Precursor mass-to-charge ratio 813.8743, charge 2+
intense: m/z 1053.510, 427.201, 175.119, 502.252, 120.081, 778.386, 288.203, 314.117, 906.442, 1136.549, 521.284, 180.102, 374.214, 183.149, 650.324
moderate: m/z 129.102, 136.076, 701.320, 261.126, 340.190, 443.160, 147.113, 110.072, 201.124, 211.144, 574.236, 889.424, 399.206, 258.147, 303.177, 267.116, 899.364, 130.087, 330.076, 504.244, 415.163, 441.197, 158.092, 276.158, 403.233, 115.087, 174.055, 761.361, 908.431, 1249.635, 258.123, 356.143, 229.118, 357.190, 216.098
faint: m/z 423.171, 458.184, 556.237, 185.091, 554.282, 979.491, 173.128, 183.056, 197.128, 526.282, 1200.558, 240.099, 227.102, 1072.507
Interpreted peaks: 120.08 [imm F], 158.09 [y1-NH3], 175.12 [y1], 261.13 [LM[Oxidation] internal], 303.18 [y2], 314.12 [b3], 357.19 [y3-NH3], 374.21 [y3], 399.21 [a4], 423.17 [M[Oxidation]FQ internal], 427.20 [b4], 521.28 [y4], 574.24 [b5], 650.32 [y5], 761.36 [y6-NH3], 778.39 [y6], 906.44 [y7], 1053.51 [y8], 1136.55 [y9-CH4SO], 1249.64 [y10-CH4SO]
Best candidate: C[Pyro-carbamidomethyl]AVLM[Oxidation]FQQEFAQR
Confidence: 0.70
Not ruled out: none of these - 0.30
Neutral mass: 1625.734 Da

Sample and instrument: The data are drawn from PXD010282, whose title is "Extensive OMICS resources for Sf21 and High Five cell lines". The study covers Spodoptera frugiperda and Trichoplusia ni. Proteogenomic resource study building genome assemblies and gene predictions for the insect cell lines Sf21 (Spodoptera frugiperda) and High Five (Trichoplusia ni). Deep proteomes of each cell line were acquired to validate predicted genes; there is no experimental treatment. Recorded for this sample: strain: Sf21; material: cells; extract: tryptic peptides, high pH reversed-phase prefractionated; method: MaxQuant Andromeda peak list, HCD FTMS. Peptides were generated by digestion with trypsin. Fragments with a clear isotope pattern were recalculated as singly charged ions.